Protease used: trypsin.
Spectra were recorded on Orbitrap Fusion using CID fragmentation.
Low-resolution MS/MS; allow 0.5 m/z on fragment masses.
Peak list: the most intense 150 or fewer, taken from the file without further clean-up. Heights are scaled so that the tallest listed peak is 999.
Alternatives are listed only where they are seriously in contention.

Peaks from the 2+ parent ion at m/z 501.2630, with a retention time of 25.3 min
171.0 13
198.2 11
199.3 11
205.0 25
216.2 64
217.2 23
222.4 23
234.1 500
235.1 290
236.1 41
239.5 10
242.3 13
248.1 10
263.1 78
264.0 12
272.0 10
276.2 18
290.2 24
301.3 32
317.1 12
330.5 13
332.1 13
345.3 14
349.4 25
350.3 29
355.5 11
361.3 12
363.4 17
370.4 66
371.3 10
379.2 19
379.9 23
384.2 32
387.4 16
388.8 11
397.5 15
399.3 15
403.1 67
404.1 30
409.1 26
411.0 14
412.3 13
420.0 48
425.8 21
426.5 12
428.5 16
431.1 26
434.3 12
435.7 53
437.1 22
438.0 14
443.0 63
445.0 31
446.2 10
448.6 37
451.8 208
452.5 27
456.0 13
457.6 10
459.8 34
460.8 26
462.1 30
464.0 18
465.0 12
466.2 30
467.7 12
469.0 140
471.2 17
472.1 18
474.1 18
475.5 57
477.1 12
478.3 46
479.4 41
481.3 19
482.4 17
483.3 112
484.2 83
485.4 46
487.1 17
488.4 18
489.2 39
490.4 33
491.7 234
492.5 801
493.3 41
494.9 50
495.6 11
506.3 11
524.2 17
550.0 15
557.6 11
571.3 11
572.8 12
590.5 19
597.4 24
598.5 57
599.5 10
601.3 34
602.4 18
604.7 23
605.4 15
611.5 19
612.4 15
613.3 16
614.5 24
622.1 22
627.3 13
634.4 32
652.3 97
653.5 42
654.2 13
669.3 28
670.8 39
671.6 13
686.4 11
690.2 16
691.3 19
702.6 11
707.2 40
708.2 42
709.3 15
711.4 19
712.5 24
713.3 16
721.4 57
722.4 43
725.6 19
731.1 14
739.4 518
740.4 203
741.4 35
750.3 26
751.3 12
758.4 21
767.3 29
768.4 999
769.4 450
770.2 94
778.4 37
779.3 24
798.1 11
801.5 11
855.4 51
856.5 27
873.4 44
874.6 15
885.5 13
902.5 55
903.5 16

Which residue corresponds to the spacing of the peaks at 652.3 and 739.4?
The spacing comes out at 87.1. That corresponds to serine (S), residue mass 87.0.

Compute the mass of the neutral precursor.
The m/z less the proton mass (1.00728), all multiplied by 2, is 1000.511 Da.

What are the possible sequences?
- VYSFRDSK (prob. 99%)

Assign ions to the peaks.
768.4 is b6+, 492.5 is parent-H2O++, 739.4 is y6+, 234.1 is y2+, 769.4 is b6+ isotope, 451.8 is y7++, 740.4 is y6+ isotope, 652.3 is y5+, 263.1 is b2+, 721.4 is y6-H2O+, 855.4 is b7+, 653.5 is y5+ isotope, 634.4 is y5-H2O+, 856.5 is b7+ isotope, 750.3 is b6-H2O+

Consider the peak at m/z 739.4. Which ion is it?
The ion y6+ accounts for m/z 739.4: the last 6 residues (SFRDSK), charge 1+.

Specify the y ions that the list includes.
y2, y5, y6 and y7.

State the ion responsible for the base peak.
For m/z 768.4, the assignment is b6+: the first 6 residues (VYSFRD), charge 1+.

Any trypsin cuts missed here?
1 in total, after R5.